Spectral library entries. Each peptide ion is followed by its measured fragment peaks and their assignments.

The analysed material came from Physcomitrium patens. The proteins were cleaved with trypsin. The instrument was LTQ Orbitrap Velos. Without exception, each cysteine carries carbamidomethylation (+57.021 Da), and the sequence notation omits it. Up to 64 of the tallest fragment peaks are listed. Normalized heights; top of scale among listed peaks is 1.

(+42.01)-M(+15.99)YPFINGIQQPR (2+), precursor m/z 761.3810
190.053,0.046 (b1)
217.132,0.014 (int(PF-CO))
245.128,0.021 (int(PF))
272.172,0.020 (y2)
353.116,0.021 (b2)
358.210,0.013 (int(PFI))
400.230,0.011 (y3)
408.190,0.017 (int(YPF))
528.288,0.040 (y4)
698.392,0.138 (y6)
812.435,0.450 (y7)
925.517,0.288 (y8)
1072.585,0.291 (y9)
1169.639,1.000 (y10)
1332.693,0.042
1332.712,0.169 (y11)
1417.865,0.058
1484.918,0.151
1502.939,0.184
1519.853,0.113
1521.851,0.276
Conf.: 0.99

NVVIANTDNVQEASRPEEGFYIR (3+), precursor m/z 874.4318
186.123,0.017 (a2)
214.118,0.023 (b2)
313.187,0.033 (b3)
655.358,0.013 (y5)
1010.493,0.045 (y8)
1324.664,0.016 (y11)
1581.745,0.029
1794.874,0.189 (y15)
1909.906,0.089 (y16)
2010.945,0.124 (y17)
2107.965,0.095 (y18-NH3)
2124.990,0.434 (y18)
2179.004,0.146 (y19-NH3)
2196.027,1.000 (y19)
2291.083,0.126 (y20-H2O)
2309.112,0.868 (y20)
2390.167,0.076 (y21-H2O)
2408.179,0.559 (y21)
2568.424,0.102
2574.842,0.044
2585.450,0.084
2600.458,0.078
Conf.: 0.90

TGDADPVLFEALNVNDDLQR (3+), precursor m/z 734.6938
170.117,0.018
175.119,0.013 (y1)
393.769,0.011
416.258,0.014 (y3)
446.260,0.013
460.166,0.051 (b5)
487.297,0.013
531.283,0.026 (y4)
544.325,0.043
553.243,0.020
556.323,0.020
586.311,0.035
604.525,0.022
641.369,0.034
641.376,0.196
643.395,0.019
646.317,0.053 (y5)
653.378,0.042
656.283,0.104 (b7)
668.338,0.020
682.956,0.028
690.930,0.028
695.377,0.026
700.420,0.024
713.409,0.028
713.411,0.030
716.259,0.154
726.331,0.064
728.108,0.032
737.448,0.022
750.307,0.064
756.324,0.030
760.357,0.368 (y6)
769.373,0.175 (b8)
771.582,0.030
788.430,0.045
795.142,0.098
836.339,0.066
842.966,0.036
859.423,0.163 (y7)
869.425,0.058
892.535,0.076
894.451,0.045
898.109,0.037
904.175,0.092
916.435,0.133 (b9)
923.830,0.045
956.450,0.083 (y8-NH3)
973.469,0.538 (y8)
984.422,0.081
1020.138,0.049
1045.494,0.084 (b10)
1086.561,0.166 (y9)
1097.524,0.054
1116.512,0.084 (b11)
1138.236,0.124
1140.550,0.061 (y10-NH3)
1157.579,0.098 (y10)
1208.219,0.096
1212.095,0.060
1433.675,0.072 (y12)
1861.128,0.149
2199.327,1.000
2413.761,0.118
Conf.: 0.99